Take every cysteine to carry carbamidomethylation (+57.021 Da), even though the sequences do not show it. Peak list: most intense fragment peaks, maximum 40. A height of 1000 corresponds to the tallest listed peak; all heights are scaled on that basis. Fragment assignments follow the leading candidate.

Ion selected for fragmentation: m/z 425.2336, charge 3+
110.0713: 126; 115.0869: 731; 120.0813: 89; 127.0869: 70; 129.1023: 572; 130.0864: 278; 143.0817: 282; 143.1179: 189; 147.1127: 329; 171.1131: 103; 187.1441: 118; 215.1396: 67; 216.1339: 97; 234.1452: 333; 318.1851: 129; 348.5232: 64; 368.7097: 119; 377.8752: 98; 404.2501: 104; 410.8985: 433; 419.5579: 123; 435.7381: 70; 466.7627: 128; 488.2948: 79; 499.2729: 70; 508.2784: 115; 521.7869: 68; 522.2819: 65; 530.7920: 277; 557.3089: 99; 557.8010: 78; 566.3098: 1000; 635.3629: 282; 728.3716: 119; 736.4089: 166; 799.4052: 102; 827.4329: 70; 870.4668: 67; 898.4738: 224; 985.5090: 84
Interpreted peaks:
147.11	y1+
234.15	y2+
404.25	y4+
466.76	y8++
530.79	y9++
566.31	y10++
377.88	y10+++
143.08	b1+
129.10	y1-H2O+
130.09	y1-NH3+
216.13	y2-H2O+
521.79	y9-H2O++
522.28	y9-NH3++
557.31	y10-H2O++
557.80	y10-NH3++
115.09	a1+
419.56	precursor-NH3+++
143.12	internal-AV-CO
171.11	internal-AV
Plausible peptides: {"(carb)-VAQKREDAVSK": "confident"}
Molecular formula: C52H92N18O19; Calculated monoisotopic mass: 1272.6786 Da; Error: +0.3 ppm; Matched intensity: 65%; Bonds covered: 6 of 10; Source protein: Translocon-associated protein subunit gamma (SSR3, Q9UNL2); Residues: 88-98; Precursor neutral mass: 1272.679 Da

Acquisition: In terms of species, the sample is from Homo sapiens. Experimental condition: strain: U2OS; treatment: untreated; time: 0 h; extract: His10-SUMO-2 conjugate purification (denaturing). Proteolytic enzyme: trypsin. Fragmented by HCD.